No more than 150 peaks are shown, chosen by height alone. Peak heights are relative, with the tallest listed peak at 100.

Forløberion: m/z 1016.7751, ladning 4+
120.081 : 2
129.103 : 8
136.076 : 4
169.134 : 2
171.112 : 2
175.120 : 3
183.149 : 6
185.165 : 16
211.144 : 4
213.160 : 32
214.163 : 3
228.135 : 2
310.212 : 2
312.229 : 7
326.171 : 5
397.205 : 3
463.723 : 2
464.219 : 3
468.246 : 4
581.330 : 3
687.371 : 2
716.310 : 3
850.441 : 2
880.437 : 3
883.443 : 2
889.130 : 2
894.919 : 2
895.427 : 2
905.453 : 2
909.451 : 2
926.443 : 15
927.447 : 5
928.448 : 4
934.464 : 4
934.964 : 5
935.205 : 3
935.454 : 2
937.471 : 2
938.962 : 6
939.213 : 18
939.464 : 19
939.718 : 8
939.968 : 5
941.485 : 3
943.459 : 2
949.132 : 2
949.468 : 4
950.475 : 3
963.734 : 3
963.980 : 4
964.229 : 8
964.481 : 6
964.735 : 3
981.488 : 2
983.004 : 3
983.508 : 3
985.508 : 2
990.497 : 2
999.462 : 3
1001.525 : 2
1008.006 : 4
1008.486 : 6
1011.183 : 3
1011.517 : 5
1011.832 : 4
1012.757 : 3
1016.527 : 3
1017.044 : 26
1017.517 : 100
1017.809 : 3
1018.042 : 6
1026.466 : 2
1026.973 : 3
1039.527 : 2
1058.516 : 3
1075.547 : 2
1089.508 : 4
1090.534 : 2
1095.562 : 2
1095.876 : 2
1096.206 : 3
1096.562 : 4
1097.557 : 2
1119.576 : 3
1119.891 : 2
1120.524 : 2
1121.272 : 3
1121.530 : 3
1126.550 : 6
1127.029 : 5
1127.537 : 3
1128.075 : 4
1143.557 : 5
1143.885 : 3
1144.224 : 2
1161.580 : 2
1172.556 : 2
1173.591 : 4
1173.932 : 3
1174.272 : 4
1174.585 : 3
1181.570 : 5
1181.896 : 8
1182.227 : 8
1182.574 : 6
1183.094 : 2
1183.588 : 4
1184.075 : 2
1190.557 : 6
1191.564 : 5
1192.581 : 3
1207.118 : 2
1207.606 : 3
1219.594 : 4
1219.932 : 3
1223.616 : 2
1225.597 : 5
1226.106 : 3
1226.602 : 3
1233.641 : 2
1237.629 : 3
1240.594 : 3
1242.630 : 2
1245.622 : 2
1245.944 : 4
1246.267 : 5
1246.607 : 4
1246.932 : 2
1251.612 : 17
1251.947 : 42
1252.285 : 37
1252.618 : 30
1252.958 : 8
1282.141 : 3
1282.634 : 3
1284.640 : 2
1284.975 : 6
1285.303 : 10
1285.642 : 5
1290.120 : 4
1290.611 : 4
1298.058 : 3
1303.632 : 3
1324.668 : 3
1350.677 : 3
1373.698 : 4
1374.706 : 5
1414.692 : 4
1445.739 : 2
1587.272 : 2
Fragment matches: 464.219 = y4, 716.310 = y6 +HD, 926.443 = y8 +PI, 463.723 = y8++, 1089.508 = y9 +Y, 1190.557 = y10 +T, 1303.632 = y11 +I, 1251.612 = y21++, 1095.876 = y28+++, 1181.570 = y31+++ +DAA, 938.962 = y33++++ +PI, 1284.640 = y34+++ +V, 963.734 = y34++++, 213.160 = b2 +IV, 312.229 = b3 +V, 129.103 = y1-H2O, 1172.556 = y10-H2O, 185.165 = a2, 310.212 = int. VPI, 326.171 = int. PID, 468.246 = int. PIDAA, 581.330 = int. PIDAAL, 136.076 = immonium Y, 214.163 = b2 M+1, 927.447 = y8 M+1, 928.448 = y8 M+2, 939.213 = y33++++ M+1, 939.464 = y33++++ M+2, 939.718 = y33++++ M+3, 963.980 = y34++++ M+1, 964.229 = y34++++ M+2, 964.481 = y34++++ M+3, 1096.206 = y28+++ M+1, 1181.896 = y31+++ M+1, 1182.227 = y31+++ M+2, 1191.564 = y10 M+1, 1284.975 = y34+++ M+1, 1285.303 = y34+++ M+2, 1285.642 = y34+++ M+3
Interpretation: IVVPIDAALNVDGERVEKELDLNEEITYPIHDMGEK, probability 0.90
Modified residues: none | Chemical formula: C178H287N45O61S | Theoretical neutral mass: 4063.0460 Da | Share of listed intensity explained: 33% | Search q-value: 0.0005 | Protein match: Phosphoglycerate kinase (pgk, P62423) | Protein positions: 278-313 | Taxon: Methanococcus maripaludis | Observed mass: 4063.071 Da

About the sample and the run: Organisms in this study: Nitratidesulfovibrio vulgaris str. Hildenborough and Methanococcus maripaludis S2. Sample details: treatment: monoculture; material: whole cells; medium: CCMA medium, anaerobic, 37 °C; time: stationary phase. The digestion used trypsin. Recorded with HCD fragmentation (instrument: Orbitrap Exploris 480).